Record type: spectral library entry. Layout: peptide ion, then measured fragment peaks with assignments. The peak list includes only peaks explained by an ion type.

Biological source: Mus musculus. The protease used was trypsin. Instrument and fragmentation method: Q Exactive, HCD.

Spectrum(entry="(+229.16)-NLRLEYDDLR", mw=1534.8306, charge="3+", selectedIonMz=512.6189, msms=[(102.056,0.030,"imm E"),(112.087,0.065,"imm R-NH3"),(136.076,0.169,"imm Y"),(157.109,0.026,"y1-H2O"),(158.093,0.100,"y1-NH3"),(175.119,0.385,"y1"),(215.140,0.015,"internal LE-CO"),(230.171,0.163,"cleaved tag"),(243.134,0.022,"internal LE"),(270.193,0.015,"y2-H2O"),(271.177,0.105,"y2-NH3"),(279.098,0.023,"internal YD"),(288.203,1.000,"y2"),(307.203,0.087,"b3++"),(316.219,0.024,"a1"),(344.214,0.117,"b1"),(394.125,0.016,"internal YDD"),(403.231,0.046,"y3"),(428.268,0.056,"b5++"),(429.303,0.033,"a2"),(457.298,0.074,"b2"),(509.800,0.018,"b6++"),(567.312,0.186,"b7++"),(596.373,0.112,"b3-NH3"),(624.826,0.223,"b8++"),(681.322,0.026,"y5"),(709.455,0.049,"b4-NH3"),(792.348,0.017,"y6-H2O"),(838.500,0.047,"b5-NH3"),(923.447,0.023,"y7")])
Estimated probability: 99%